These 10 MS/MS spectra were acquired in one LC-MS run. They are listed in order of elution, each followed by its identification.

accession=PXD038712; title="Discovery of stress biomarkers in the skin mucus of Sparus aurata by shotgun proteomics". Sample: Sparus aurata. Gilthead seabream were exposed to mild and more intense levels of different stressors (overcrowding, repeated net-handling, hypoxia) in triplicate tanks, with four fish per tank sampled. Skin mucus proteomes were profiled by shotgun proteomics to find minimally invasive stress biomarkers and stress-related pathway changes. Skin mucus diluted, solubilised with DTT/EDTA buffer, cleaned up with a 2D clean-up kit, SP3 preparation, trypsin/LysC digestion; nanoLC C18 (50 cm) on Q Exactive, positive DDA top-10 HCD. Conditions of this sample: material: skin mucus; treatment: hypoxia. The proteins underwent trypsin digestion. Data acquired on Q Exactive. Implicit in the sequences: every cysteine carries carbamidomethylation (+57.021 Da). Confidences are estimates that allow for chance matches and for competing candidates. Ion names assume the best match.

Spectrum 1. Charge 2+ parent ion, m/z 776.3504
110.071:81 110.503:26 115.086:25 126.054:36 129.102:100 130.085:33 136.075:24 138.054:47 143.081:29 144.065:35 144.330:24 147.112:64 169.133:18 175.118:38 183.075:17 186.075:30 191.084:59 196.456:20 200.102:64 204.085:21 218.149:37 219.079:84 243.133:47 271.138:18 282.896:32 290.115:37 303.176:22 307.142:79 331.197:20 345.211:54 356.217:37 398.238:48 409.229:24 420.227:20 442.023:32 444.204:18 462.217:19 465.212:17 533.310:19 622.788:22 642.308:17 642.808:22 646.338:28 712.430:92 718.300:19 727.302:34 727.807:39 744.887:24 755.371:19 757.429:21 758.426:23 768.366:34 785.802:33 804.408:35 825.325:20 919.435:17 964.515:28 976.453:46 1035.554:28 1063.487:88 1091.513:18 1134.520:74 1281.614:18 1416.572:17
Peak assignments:
- y1 +K, 147.112
- y2 +A, 218.149
- y4 +DE, 462.217
- y6 +AL, 646.338
- y8 +SA, 804.408
- y9 +D, 919.435
- y10 +G, 976.453
- y11 +S, 1063.487
- y12 +A, 1134.520
- b2 +SM, 219.079
- b3 +A, 290.115
- y1-H2O, 129.102
- y1-NH3, 130.085
- y4-H2O, 444.204
- y13-H2O²⁺, 622.788
- a2, 191.084
- internal AQA, 271.138
First choice: SMAQASGDSAALDEAK
ID confidence: 0.99
Other possibilities: -

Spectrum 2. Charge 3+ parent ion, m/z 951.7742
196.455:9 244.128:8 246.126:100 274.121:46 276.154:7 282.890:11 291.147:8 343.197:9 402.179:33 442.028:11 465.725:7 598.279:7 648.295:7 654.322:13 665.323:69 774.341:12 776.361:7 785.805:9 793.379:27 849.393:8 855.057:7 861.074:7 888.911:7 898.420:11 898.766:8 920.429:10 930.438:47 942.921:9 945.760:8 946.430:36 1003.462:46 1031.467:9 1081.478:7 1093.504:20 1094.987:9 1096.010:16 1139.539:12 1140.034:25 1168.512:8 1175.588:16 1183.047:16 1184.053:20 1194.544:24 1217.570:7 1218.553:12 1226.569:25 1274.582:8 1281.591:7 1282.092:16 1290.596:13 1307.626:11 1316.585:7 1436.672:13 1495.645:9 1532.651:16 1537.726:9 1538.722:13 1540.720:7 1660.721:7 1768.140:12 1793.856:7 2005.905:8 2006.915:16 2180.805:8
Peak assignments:
- y5, 665.323
- y6 +Q, 793.379
- y7 +H, 930.438
- y7²⁺, 465.725
- y8 +Y, 1093.504
- y9 +T, 1194.544
- y10 +L, 1307.626
- y10²⁺, 654.322
- y11 +E, 1436.672
- y12 +T, 1537.726
- y14 +QQ, 1793.856
- y16 +PD, 2005.905
- y16²⁺, 1003.462
- y18²⁺ +GK, 1096.010
- y19²⁺ +S, 1139.539
- y20²⁺ +S, 1183.047
- y21²⁺ +S, 1226.569
- y22²⁺ +Q, 1290.596
- b2 +CL, 274.121
- b3 +Q, 402.179
- b12, 1316.585
- b19²⁺, 1094.987
- y5-NH3, 648.295
- y6-NH3, 776.361
- y14-NH3²⁺, 888.911
- y15-NH3²⁺, 946.430
- y21-H2O²⁺, 1217.570
- y22-H2O²⁺, 1281.591
- y22-NH3²⁺, 1282.092
- a2, 246.126
- p-H2O³⁺, 945.760
- y19²⁺ 13C, 1140.034
- y12 13C, 1538.722
- y16 13C, 2006.915
First choice: CLQSSSGKPDQQTELTYHQPYTER
ID confidence: 0.99
Other possibilities: -

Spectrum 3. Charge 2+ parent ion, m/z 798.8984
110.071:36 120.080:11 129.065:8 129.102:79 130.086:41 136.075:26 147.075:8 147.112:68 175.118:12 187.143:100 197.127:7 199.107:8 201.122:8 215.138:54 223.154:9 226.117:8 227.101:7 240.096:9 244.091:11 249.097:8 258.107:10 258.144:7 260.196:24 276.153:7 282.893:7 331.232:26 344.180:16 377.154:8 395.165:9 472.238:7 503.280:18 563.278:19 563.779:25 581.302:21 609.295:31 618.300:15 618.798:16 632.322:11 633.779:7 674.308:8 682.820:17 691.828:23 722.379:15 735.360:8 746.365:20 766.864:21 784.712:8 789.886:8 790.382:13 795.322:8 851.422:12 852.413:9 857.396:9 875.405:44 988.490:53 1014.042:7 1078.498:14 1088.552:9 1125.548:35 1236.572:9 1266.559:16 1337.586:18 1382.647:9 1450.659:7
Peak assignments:
- y1 +K, 147.112
- y2 +L, 260.196
- y3 +A, 331.232
- y5 +GD, 503.280
- y6 +E, 632.322
- y7 +N, 746.365
- y8 +E, 875.405
- y9 +I, 988.490
- y10 +H, 1125.548
- y10²⁺, 563.278
- y12 +EQ, 1382.647
- y12²⁺, 691.828
- b2 +TI, 215.138
- b3 +E, 344.180
- b4 +Q, 472.238
- b5 +H, 609.295
- b6 +I, 722.379
- b7 +E, 851.422
- b11, 1266.559
- b11²⁺, 633.779
- b12 +A, 1337.586
- y1-H2O, 129.102
- y1-NH3, 130.086
- y8-H2O, 857.396
- y11-NH3, 1236.572
- y11-H2O²⁺, 618.300
- y11-NH3²⁺, 618.798
- y12-H2O²⁺, 682.820
- b2-H2O, 197.127
- a2, 187.143
- a5, 581.302
- p-H2O²⁺, 789.886
- p-NH3²⁺, 790.382
- internal EQ-H2O, 240.096
- internal EN, 244.091
- internal EQ, 258.107
- internal EQH-H2O, 377.154
- internal EQH, 395.165
- imm. H, 110.071
- y10²⁺ 13C, 563.779
First choice: TIEQHIENEGDALK
ID confidence: 0.99
Other possibilities: -

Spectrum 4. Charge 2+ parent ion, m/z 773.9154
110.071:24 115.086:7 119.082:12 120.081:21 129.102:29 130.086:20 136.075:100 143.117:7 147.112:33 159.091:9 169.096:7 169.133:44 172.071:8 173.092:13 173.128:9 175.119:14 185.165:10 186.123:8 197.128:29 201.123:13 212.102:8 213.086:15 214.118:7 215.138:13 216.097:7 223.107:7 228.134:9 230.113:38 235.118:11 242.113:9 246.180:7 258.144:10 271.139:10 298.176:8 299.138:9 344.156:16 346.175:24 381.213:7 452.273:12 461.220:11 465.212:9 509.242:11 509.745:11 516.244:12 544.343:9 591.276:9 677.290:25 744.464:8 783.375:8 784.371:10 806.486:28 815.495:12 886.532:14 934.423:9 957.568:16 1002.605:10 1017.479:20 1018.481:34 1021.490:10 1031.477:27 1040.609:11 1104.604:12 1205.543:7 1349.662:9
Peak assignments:
- y1 +K, 147.112
- y2 +V, 246.180
- y5 +ANI, 544.343
- y7 +SI, 744.464
- y8 +A, 815.495
- y9 +A, 886.532
- y10 +A, 957.568
- y11 +M[Oxidation], 1104.604
- b2 +TQ, 230.113
- b3 +N, 344.156
- y1-H2O, 129.102
- y1-NH3, 130.086
- y11-CH4SO, 1040.609
- b2-H2O, 212.102
- b2-NH3, 213.086
- internal AAA, 214.118
First choice: TQNVM[Oxidation]AAASIANIVK
ID confidence: 0.99
Other possibilities: -

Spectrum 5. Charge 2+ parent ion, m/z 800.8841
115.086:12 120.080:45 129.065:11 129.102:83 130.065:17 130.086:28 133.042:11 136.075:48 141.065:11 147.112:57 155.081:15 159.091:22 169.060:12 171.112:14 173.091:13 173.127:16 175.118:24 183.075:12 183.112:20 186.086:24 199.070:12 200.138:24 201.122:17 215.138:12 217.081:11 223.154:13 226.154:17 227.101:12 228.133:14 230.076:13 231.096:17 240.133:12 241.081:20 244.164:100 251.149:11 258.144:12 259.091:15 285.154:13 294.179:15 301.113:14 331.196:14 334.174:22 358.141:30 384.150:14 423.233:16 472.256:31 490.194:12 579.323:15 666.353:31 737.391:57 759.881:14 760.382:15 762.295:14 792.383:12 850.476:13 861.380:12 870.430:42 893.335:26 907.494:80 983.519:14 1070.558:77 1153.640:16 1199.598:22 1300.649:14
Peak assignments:
- y1 +R, 175.118
- y3 +FT, 423.233
- y5 +GV, 579.323
- y6 +S, 666.353
- y7 +A, 737.391
- y8 +L, 850.476
- y9 +G, 907.494
- y10 +Y, 1070.558
- y11 +E, 1199.598
- y12 +T, 1300.649
- b2 +AN, 186.086
- b3 +D, 301.113
- b2-NH3, 169.060
- b4-H2O, 384.150
- internal YGL, 334.174
- imm. F, 120.080
- imm. Y, 136.075
First choice: ANDTEYGLASGVFTR
ID confidence: 0.99
Other possibilities: -

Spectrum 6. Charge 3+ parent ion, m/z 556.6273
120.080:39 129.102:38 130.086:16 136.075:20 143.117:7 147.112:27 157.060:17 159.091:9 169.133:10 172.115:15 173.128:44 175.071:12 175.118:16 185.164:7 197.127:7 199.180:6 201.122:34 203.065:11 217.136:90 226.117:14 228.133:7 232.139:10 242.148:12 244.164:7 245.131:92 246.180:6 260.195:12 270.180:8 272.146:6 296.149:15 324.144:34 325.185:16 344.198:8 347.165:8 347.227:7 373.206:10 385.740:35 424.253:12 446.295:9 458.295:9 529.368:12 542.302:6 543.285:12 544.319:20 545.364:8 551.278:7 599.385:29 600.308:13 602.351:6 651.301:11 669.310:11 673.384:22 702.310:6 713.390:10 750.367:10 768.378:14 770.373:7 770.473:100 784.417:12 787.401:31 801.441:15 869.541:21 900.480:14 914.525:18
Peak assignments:
- y1 +K, 147.112
- y2 +P, 244.164
- y5 +GSR, 544.319
- y7 +NE, 787.401
- y8 +I, 900.480
- b2 +HW, 324.144
- b5 +PFT, 669.310
- b6 +V, 768.378
- y1-H2O, 129.102
- y1-NH3, 130.086
- y7-NH3, 770.373
- b5-H2O, 651.301
- b6-H2O, 750.367
- a2, 296.149
- imm. F, 120.080
- imm. W, 159.091
First choice: HWPFTVINEGSRPK
ID confidence: 0.99
Other possibilities: -
Probable co-eluting peptide: MLVPQVVSLK (2+, m/z 557.34): b2 245.131, y2 260.195, b3 344.198, y3 347.227, y4 446.295, y5 545.364, y7 770.473, y8 869.541

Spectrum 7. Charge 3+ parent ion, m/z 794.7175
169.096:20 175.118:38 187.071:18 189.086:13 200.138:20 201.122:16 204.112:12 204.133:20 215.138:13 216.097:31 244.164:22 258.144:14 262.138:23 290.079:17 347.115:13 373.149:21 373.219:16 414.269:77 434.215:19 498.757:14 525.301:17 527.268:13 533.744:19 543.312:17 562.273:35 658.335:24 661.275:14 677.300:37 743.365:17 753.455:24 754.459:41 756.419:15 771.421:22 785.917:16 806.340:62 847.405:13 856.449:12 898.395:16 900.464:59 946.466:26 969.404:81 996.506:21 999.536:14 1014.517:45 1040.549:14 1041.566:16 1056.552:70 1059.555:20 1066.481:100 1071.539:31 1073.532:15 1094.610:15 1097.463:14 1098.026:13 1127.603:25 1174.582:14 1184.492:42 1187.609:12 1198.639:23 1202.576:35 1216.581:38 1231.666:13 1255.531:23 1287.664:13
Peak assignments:
- y1 +R, 175.118
- y3 +MQ, 434.215
- y4 +Q, 562.273
- y5 +D, 677.300
- y6 +E, 806.340
- y7 +Y, 969.404
- y8 +Q, 1097.463
- y9 +S, 1184.492
- y10 +A, 1255.531
- b2 +ST, 189.086
- b10, 1014.517
- b11 +L, 1127.603
- b12 +A, 1198.639
- b10-H2O, 996.506
- b10-H2O²⁺, 498.757
- a3, 258.144
First choice: STPLRDVTGSLASQYEDQMQR
ID confidence: 0.99
Other possibilities: -

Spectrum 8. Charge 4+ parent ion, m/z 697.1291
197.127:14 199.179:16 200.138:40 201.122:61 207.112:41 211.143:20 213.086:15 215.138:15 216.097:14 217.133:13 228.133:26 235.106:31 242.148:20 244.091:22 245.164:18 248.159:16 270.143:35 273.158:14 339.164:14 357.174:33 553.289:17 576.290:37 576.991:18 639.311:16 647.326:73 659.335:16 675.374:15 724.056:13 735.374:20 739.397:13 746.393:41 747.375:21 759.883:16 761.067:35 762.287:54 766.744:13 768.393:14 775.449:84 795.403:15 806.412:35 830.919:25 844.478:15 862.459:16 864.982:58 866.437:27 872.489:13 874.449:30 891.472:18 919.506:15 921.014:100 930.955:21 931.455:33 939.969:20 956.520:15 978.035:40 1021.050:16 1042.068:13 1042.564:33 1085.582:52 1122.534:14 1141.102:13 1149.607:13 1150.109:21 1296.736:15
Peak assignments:
- y4, 576.290
- y5 +A, 647.326
- y6 +V, 746.393
- y7 +Q, 874.449
- y11, 1296.736
- y13²⁺ +PR, 775.449
- y15²⁺ +GH, 872.489
- y16²⁺ +P, 921.014
- y17²⁺ +N, 978.035
- y18²⁺ +Q, 1042.068
- y19²⁺ +S, 1085.582
- y19³⁺, 724.056
- y20²⁺ +Q, 1149.607
- y20³⁺, 766.744
- y23³⁺ +SSL, 862.459
- y24³⁺ +S, 891.472
- b2 +LS, 201.122
- b18²⁺, 956.520
- y20-NH3²⁺, 1141.102
- b3-H2O, 270.143
- b4-H2O, 357.174
- internal PV, 197.127
- internal QV-CO, 200.138
- internal QS, 216.097
- internal QV, 228.133
- internal LQ, 242.148
- y20²⁺ 13C, 1150.109
First choice: LSSSLQSQNPGHPRPVLIQVAQLCR
ID confidence: 0.99
Other possibilities: -

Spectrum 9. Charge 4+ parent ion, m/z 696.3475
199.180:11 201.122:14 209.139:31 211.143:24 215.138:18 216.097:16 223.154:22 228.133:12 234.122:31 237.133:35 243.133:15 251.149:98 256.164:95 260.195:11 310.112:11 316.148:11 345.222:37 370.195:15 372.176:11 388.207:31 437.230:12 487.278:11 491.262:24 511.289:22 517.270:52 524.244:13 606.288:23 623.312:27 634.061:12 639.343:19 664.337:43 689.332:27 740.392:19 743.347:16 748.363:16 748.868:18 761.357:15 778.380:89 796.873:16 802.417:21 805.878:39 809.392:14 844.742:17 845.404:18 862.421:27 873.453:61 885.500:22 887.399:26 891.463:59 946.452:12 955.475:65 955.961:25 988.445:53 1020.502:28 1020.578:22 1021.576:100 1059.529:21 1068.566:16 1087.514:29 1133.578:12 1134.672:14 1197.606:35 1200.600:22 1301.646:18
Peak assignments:
- y2 +IK, 260.195
- y4 +AC, 491.262
- y5 +D, 606.288
- y6 +H, 743.347
- y6²⁺, 372.176
- y8 +GS, 887.399
- y9 +T, 988.445
- y10 +V, 1087.514
- y11 +L, 1200.600
- y12 +T, 1301.646
- y14²⁺ +GH, 748.363
- y15²⁺ +D, 805.878
- y16²⁺ +I, 862.421
- y23³⁺, 844.742
- b2 +LH, 251.149
- b3 +H, 388.207
- b4 +V, 487.278
- b6 +SD, 689.332
- b7 +L, 802.417
- b8 +A, 873.453
- b8²⁺, 437.230
- b9 +W, 1059.529
- y15-H2O²⁺, 796.873
- y17-H2O²⁺, 946.452
- b3-H2O, 370.195
- a2, 223.154
- internal VT, 201.122
- internal HV-CO, 209.139
- internal TL, 215.138
- internal HV, 237.133
- internal DGH, 310.112
- internal SDL, 316.148
- y14²⁺ 13C, 748.868
First choice: LHHVSDLAWIDGHTLVTGSHDACIK
ID confidence: 0.99
Other possibilities: -

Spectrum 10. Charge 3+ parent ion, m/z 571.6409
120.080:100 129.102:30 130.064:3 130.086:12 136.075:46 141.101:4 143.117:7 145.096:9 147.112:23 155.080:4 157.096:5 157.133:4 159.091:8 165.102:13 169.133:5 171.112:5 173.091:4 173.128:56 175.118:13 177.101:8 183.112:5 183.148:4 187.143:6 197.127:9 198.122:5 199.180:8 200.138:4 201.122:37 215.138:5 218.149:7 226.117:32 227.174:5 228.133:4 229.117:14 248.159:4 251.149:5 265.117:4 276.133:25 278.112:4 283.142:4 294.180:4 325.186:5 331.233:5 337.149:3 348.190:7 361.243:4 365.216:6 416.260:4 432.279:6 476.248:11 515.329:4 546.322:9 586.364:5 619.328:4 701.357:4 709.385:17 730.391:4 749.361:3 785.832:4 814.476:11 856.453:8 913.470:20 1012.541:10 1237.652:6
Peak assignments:
- y1 +K, 147.112
- y2 +A, 218.149
- y3 +L, 331.233
- y4 +T, 432.279
- y5 +N, 546.322
- y6 +Y, 709.385
- y7 +F, 856.453
- y8 +G, 913.470
- y9 +V, 1012.541
- y11 +PQ, 1237.652
- y11²⁺, 619.328
- b2 +SL, 201.122
- b3 +F, 348.190
- b4 +Q, 476.248
- b6 +PQ, 701.357
- y1-H2O, 129.102
- y1-NH3, 130.086
- y2-H2O, 200.138
- b2-H2O, 183.112
- a2, 173.128
- internal VG, 157.096
- internal TL-CO, 187.143
- internal TL-H2O, 197.127
- internal QP-CO, 198.122
- internal TL, 215.138
- internal QP, 226.117
- internal QV, 228.133
- internal FQ, 276.133
- internal YN, 278.112
- internal PQV, 325.186
- imm. F, 120.080
- imm. Y, 136.075
First choice: SLFQPQVGFYNTLAK
ID confidence: 0.99
Other possibilities: -